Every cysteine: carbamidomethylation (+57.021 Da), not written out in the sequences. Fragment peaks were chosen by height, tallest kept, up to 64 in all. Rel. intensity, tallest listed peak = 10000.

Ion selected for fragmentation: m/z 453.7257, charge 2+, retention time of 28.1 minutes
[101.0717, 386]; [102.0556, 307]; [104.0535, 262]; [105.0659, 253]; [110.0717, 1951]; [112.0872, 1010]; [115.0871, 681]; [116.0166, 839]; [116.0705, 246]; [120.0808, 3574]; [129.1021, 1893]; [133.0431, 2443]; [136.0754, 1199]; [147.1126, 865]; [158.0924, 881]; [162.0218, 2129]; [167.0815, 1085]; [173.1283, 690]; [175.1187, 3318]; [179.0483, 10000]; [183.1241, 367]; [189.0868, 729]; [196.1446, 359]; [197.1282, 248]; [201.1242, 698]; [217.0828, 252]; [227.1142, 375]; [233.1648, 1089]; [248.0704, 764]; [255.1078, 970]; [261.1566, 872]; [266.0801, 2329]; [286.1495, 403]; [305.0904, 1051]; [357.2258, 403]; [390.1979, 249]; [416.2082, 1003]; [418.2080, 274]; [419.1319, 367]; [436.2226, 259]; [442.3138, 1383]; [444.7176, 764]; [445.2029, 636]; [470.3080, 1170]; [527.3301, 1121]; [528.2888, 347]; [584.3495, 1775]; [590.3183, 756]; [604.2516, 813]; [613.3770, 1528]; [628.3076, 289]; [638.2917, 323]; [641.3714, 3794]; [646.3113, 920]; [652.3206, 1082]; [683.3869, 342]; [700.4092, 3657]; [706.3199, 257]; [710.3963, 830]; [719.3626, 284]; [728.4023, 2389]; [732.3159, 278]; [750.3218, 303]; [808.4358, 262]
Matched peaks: y1 +C 179.0483; y2 +S 266.0801; b3 +RIS 357.2258; b4 +I 470.3080; b5 +G 527.3301; b6 +G 584.3495; b7 +G 641.3714; b8 +S 728.4023; y2-H2O 248.0704; y3-H2O 305.0904; y5-H2O 419.1319; b8-H2O 710.3963; a4 442.3138; a7 613.3770; a8 700.4092; precursor-H2O²⁺ 444.7176; imm(R-NH3) 112.0872; imm(C(cam)) 133.0431
Proposed peptide: RISIGGGSC
Conf.: 99%
Next best: n/a
PTMs: only the fixed ones; Calculated monoisotopic mass: 905.4389 Da; Error: -2.3 ppm; Explained intensity: 51%; Bonds covered: 6 of 8; Order not shown by the fragments: R1-S3

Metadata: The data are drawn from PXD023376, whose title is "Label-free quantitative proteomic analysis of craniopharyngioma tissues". In terms of species, the sample is from Homo sapiens. Sample details: material: tumor tissue; clinical group: papillary craniopharyngioma. Enzymatic digestion was performed using trypsin. Which instrument and fragmentation? Q Exactive Plus and HCD.